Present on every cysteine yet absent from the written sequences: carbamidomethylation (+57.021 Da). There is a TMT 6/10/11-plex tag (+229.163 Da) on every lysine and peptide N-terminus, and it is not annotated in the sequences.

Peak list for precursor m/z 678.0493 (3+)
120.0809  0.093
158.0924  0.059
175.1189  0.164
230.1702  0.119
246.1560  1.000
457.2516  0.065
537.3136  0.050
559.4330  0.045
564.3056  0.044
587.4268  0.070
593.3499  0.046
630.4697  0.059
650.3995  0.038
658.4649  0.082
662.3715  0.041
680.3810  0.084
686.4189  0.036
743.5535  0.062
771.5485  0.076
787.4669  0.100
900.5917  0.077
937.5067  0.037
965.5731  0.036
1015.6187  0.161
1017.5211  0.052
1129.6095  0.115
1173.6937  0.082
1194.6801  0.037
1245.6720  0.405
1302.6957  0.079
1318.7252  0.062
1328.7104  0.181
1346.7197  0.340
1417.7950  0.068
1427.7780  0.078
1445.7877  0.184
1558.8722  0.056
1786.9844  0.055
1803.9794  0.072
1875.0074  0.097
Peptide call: KALEDDDTVIIDAR - firm
Modified residues: only the fixed ones
Molecular formula: C82[13C]8H152N20[15N]2O30
Precursor error: +0.3 ppm
Matched intensity: 78%
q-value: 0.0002
Protein match: tRNA uridine(34) hydroxylase (trhO, P67326)
Residues: 120-133
Species: Staphylococcus aureus
Ions assigned: 246.1560 [y_2]; 1245.6720 [b_7]; 1346.7197 [b_8]; 1445.7877 [b_9]; 1328.7104 [b_8-H2O]; 175.1189 [y_1]; 1015.6187 [b_5]; 230.1702 [cleaved tag]; 787.4669 [y_7]; 658.4649 [b_2]; 1427.7780 [b_9-H2O]; 900.5917 [b_4]; 771.5485 [b_3]; 587.4268 [b_1]; 1417.7950 [a_9]; 743.5535 [a_3]; 1318.7252 [a_8]; 158.0924 [y_1-NH3]; 630.4697 [a_2]; 1558.8722 [b_10]; 1786.9844 [b_12]; 1017.5211 [y_9]; 559.4330 [a_1]; 686.4189 [y_6]

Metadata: In terms of species, the sample is from Staphylococcus aureus. Two-dimensional thermal proteome profiling (temperature and ticagrelor concentration) was used to find proteins whose stability or abundance changes when Staphylococcus aureus lysate or live cells are exposed to the antiplatelet drug ticagrelor. This was part of a study of drug combinations in Gram-positive bacteria, where ticagrelor synergised with cationic antibiotics. Recorded for this sample: tmt mix: ticagrelor doses and temperatures (2D thermal proteome profiling). Enzyme used for proteolysis: trypsin. Spectrometer: Q Exactive.